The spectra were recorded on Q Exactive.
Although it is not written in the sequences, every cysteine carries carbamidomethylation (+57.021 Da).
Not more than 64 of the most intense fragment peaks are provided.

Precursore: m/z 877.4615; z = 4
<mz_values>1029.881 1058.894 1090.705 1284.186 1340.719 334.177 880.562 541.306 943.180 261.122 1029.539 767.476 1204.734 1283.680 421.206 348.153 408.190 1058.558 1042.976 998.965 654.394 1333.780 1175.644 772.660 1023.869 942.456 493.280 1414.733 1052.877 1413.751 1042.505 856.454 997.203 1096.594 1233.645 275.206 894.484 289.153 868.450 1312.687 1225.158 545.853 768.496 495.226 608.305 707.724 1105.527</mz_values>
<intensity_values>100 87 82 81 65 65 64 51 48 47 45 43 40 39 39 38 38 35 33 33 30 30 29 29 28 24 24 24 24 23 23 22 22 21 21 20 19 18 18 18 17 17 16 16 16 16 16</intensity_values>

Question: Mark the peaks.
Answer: 275.206 y_2, 541.306 y_4, 654.394 y_5, 767.476 y_6, 880.562 y_7, 1090.705 y_9, 545.853 y_9²⁺, 1204.734 y_10, 1333.780 y_11, 1175.644 y_19²⁺, 1283.680 y_21²⁺, 1413.751 y_23²⁺, 997.203 y_24³⁺, 1029.539 y_25³⁺, 1058.558 y_26³⁺, 334.177 b_3, 421.206 b_4, 1042.505 b_9, 261.122 internal-PY, 348.153 internal-SPY, 408.190 internal-PYF, 493.280 internal-LIHE, 495.226 internal-SPYF, 1029.881 y_25³⁺ isotope, 1058.894 y_26³⁺ isotope, 1284.186 y_21²⁺ isotope

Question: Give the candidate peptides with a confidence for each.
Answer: {"GYISPYFITDEKTQKCELENPIILIHEKK": "very high, 99%"}

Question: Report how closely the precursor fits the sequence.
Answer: Calculated m/z 877.4614 implies an error of +0.1 ppm.

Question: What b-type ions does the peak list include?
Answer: b3, b4 and b9.

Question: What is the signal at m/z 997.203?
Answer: The peak at m/z 997.203 is assigned to y_24³⁺, which represents the last 24 residues (YFITDEKTQKCELENPIILIHEKK), charge 3+.

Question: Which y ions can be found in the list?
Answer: y2, y4, y5, y6, y7, y9, y10, y11, y19, y21, y23, y24, y25 and y26.